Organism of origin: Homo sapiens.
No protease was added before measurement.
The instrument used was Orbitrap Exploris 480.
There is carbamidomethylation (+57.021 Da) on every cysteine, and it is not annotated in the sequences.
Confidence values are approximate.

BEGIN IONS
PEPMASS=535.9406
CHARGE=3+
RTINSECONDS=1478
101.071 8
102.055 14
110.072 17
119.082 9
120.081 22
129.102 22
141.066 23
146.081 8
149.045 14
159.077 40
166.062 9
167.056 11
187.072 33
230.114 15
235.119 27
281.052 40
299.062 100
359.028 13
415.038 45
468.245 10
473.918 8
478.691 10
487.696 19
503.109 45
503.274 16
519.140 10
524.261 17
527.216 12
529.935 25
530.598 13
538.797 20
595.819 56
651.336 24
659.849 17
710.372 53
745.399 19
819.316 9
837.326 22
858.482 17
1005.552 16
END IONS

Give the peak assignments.
101.071 -> Q immonium | 102.055 -> E immonium | 120.081 -> F immonium | 159.077 -> a2+ | 187.072 -> b2+ | 473.918 -> y12+++ | 503.274 -> y8++ | 529.935 -> parent-H2O+++ | 538.797 -> y9++ | 595.819 -> y10++ | 651.336 -> y11-NH3++ | 659.849 -> y11++ | 710.372 -> y12++ | 745.399 -> y6+ | 858.482 -> y7+ | 1005.552 -> y8+

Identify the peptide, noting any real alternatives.
GETQNAFLNERKQA, very high, 99%